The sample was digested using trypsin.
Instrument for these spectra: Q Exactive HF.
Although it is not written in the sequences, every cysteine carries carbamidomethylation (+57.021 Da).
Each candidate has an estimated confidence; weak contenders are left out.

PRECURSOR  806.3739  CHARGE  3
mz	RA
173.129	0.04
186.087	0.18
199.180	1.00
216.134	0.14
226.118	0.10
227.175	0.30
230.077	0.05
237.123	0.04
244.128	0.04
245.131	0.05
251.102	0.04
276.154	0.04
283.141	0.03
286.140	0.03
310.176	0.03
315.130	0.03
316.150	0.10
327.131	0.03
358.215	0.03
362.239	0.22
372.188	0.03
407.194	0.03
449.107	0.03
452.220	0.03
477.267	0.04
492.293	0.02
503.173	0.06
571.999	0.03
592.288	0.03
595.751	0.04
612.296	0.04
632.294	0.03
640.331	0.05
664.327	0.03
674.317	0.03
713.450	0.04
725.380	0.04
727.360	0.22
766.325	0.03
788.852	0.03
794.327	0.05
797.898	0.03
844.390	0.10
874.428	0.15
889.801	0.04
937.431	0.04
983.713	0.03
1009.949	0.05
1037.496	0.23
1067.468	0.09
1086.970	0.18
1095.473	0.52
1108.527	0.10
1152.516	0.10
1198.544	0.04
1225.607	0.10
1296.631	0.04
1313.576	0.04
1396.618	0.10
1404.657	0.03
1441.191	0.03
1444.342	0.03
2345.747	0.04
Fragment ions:
199.18,a2
216.13,int(SK)
227.18,b2
230.08,int(DN)
244.13,int(DK)
251.10,int(SY)
286.14,int(IGD)
362.24,y3
407.19,int(DKY)
477.27,y4
640.33,y5
727.36,y6
844.39,y13(2+)
874.43,y7
1037.50,y8
1086.97,y18-17(2+)
1095.47,y18(2+)
1108.53,y9
1396.62,y11
What it could be:
1. IIGDNTDKYCQAYFSYDSKK picked at isotope +1 (prob. 55%)
2. IIGDN(deam)TDKYCQAYFSYDSKK (prob. 35%)
Either deamidation, or the instrument picked a heavier isotope.
Observed mass: 2416.100 Da (M+1 peak)